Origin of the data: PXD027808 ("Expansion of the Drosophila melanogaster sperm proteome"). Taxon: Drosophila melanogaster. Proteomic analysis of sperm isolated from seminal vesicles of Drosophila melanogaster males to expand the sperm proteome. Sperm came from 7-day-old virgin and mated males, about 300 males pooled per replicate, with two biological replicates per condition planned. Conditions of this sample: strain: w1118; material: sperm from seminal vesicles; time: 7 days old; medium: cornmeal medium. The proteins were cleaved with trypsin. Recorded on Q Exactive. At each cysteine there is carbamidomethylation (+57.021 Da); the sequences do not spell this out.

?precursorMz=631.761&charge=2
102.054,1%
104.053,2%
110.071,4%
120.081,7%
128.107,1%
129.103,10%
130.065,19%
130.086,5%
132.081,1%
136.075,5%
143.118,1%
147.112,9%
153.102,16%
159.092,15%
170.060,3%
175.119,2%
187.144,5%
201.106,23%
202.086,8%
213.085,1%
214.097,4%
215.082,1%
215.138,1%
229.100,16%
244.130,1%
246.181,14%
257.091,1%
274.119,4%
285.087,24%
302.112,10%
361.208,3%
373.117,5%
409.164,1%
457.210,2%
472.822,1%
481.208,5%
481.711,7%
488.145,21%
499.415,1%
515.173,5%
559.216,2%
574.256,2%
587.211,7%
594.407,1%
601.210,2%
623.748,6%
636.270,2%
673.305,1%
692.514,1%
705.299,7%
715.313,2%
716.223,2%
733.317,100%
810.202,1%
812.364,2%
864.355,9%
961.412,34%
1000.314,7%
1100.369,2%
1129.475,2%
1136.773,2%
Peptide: WDPMPCDDVK (almost certain)
Elemental formula: C54H79N13O18S2 | Monoisotopic mass: 1261.5107 Da | Matched intensity: 65% | Backbone bonds with an ion: 7 of 9 | Species: Drosophila melanogaster | Precursor neutral mass: 1261.507 Da
Matched peaks:
102.054,1% <?>
104.053,2% <immonium M>
110.071,4% <?>
120.081,7% <?>
128.107,1% <?>
129.103,10% <y1-H2O>
130.065,19% <?>
130.086,5% <y1-NH3>
132.081,1% <?>
136.075,5% <?>
143.118,1% <?>
147.112,9% <y1>
153.102,16% <?>
159.092,15% <immonium W>
170.060,3% <?>
175.119,2% <?>
187.144,5% <?>
201.106,23% <internal PM-CO>
202.086,8% <?>
213.085,1% <internal DP>
214.097,4% <?>
215.082,1% <?>
215.138,1% <?>
229.100,16% <internal PM>
244.130,1% <?>
246.181,14% <y2>
257.091,1% <?>
274.119,4% <a2>
285.087,24% <?>
302.112,10% <b2>
361.208,3% <y3>
373.117,5% <internal PCD>
409.164,1% <?>
457.210,2% <?>
472.822,1% <?>
481.208,5% <y8²⁺>
481.711,7% <?>
488.145,21% <internal PCDD>
499.415,1% <?>
515.173,5% <?>
559.216,2% <?>
574.256,2% <?>
587.211,7% <internal PCDDV>
594.407,1% <?>
601.210,2% <internal PMPCD>
623.748,6% <?>
636.270,2% <y5>
673.305,1% <?>
692.514,1% <?>
705.299,7% <?>
715.313,2% <y6-H2O>
716.223,2% <?>
733.317,100% <y6>
810.202,1% <?>
812.364,2% <?>
864.355,9% <y7>
961.412,34% <y8>
1000.314,7% <?>
1100.369,2% <?>
1129.475,2% <?>
1136.773,2% <?>